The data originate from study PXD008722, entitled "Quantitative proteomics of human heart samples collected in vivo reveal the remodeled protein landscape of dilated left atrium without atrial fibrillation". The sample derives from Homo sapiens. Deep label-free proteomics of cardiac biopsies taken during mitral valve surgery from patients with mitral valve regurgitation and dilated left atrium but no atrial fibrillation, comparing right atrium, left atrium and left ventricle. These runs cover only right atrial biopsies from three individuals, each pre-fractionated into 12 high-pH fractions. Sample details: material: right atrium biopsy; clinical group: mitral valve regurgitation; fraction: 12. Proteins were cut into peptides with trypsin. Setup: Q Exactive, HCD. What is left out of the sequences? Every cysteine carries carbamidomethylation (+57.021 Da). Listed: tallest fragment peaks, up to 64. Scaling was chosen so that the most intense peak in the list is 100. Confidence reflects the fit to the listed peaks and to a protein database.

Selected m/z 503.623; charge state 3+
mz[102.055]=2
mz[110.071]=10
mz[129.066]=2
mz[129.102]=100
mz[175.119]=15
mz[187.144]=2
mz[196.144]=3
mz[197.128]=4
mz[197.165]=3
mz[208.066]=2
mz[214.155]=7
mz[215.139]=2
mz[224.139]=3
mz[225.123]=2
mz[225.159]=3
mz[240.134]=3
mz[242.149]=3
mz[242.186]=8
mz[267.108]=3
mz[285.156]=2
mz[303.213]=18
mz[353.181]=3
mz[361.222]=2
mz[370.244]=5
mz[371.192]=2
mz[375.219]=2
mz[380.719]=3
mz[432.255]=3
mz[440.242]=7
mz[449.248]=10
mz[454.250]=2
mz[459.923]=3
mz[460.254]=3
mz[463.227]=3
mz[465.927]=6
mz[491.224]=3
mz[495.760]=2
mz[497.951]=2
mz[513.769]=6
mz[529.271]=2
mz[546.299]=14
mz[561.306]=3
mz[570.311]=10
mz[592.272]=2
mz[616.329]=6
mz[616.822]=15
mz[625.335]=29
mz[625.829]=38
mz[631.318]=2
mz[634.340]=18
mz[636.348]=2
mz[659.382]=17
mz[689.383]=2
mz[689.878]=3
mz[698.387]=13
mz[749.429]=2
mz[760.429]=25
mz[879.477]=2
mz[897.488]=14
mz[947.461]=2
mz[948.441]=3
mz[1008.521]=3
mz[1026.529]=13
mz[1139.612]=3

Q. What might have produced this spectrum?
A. LKQIEHTLNEKR (firm, 99%)

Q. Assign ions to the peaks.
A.
625.829	y10-NH3^2
625.335	y10-H2O^2
760.429	y6
634.340	y10^2
303.213	y2
659.382	y5
175.119	y1
546.299	y4
897.488	y7
1026.529	y8
698.387	y11^2
449.248	y7^2
570.311	y9^2
110.071	immonium H
242.186	b2
214.155	internal-QI-CO
440.242	y7-H2O^2
513.769	y8^2
465.927	y11^3
370.244	b3
197.128	internal-TL-H2O
561.306	y9-H2O^2
1139.612	y9
689.878	y11-NH3^2
242.149	internal-QI
380.719	y6^2
225.159	b2-NH3
1008.521	y8-H2O
353.181	internal-QIE-H2O
267.108	internal-EH
432.255	y3
879.477	y7-H2O
375.219	b6^2
187.144	internal-TL-CO
102.055	immonium E
497.951	prec-NH3^3
529.271	y4-NH3
371.192	internal-QIE
689.383	y11-H2O^2
749.429	b6
215.139	internal-TL